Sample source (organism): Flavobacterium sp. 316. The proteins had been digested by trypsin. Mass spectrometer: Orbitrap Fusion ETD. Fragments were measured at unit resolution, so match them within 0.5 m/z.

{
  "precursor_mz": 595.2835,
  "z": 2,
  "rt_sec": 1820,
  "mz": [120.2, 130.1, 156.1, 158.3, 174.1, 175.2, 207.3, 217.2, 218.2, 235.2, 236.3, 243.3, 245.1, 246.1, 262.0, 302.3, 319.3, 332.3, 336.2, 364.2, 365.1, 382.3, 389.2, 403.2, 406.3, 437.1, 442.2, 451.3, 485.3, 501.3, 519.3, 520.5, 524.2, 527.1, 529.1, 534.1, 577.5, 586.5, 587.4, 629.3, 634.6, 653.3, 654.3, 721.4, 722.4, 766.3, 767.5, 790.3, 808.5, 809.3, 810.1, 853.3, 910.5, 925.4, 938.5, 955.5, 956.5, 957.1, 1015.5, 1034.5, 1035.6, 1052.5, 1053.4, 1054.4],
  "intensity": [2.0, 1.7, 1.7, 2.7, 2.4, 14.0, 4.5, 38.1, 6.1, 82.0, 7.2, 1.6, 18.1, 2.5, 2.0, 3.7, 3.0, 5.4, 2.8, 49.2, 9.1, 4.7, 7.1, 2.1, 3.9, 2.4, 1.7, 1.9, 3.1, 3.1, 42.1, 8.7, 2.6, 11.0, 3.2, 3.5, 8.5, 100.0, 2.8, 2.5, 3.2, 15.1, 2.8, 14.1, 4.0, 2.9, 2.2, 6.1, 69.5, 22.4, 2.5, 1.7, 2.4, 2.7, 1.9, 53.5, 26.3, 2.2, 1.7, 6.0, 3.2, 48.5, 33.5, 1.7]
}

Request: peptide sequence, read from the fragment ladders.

Precursor at m/z 595.2835 and 2+, hence neutral mass 1188.552 Da.

y-ion series, C-terminus onward, starting at 19.018 (water plus a proton):
y1 175.2: +156.2 = R
y2 262.0: +86.8 = S
y3 319.3: +57.3 = G
y4 406.3: +87.0 = S
y5 519.3: +113.0 = L/I
y7 721.4: +202.1 = possibly A + M, or D + S, or T + T
y8 808.5: +87.1 = S
y9 955.5: +147.0 = F
y10 1052.5: +97.0 = P
The gap from the last y ion to the whole peptide (MH+) is 137.1, which corresponds to H

b-ion series, N-terminus onward, starting at 1.007 (a proton):
b2 235.2: +234.2 = possibly A + Y, or F + S, or H + P, or M(+15.99) + S
b3 382.3: +147.1 = F
b(n) 1015.5: +633.2 = a stretch of undetermined residues
Taking water and the last b ion from MH+ leaves 156.0 = R

These steps get as far as HPFS[gap 202.1]LSGSR, leaving the gaps open. L stands for leucine or isoleucine, which have the same mass.

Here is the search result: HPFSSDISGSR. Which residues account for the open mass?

202.1: SD, 202.059 by calculation
Total: 1188.552 Da calculated, 1188.552 Da from the precursor.

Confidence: 99%
Peak annotations: 120.2 -> F immonium, 175.2 -> y1, 207.3 -> a2, 217.2 -> b2-H2O, 235.2 -> b2, 245.1 -> y2-NH3, 262.0 -> y2, 319.3 -> y3, 364.2 -> b3-H2O, 365.1 -> b3-H2O isotope, 382.3 -> b3, 389.2 -> y4-NH3, 406.3 -> y4, 451.3 -> b4-H2O, 501.3 -> y5-H2O, 519.3 -> y5, 520.5 -> y5 isotope, 527.1 -> y10^2, 586.5 -> prec-H2O^2, 653.3 -> b6-H2O, 654.3 -> b6-H2O isotope, 721.4 -> y7, 722.4 -> y7 isotope, 766.3 -> b7-H2O, 808.5 -> y8, 809.3 -> y8 isotope, 910.5 -> b9-H2O, 955.5 -> y9, 956.5 -> y9 isotope, 1015.5 -> b10, 1034.5 -> y10-H2O, 1052.5 -> y10, 1053.4 -> y10 isotope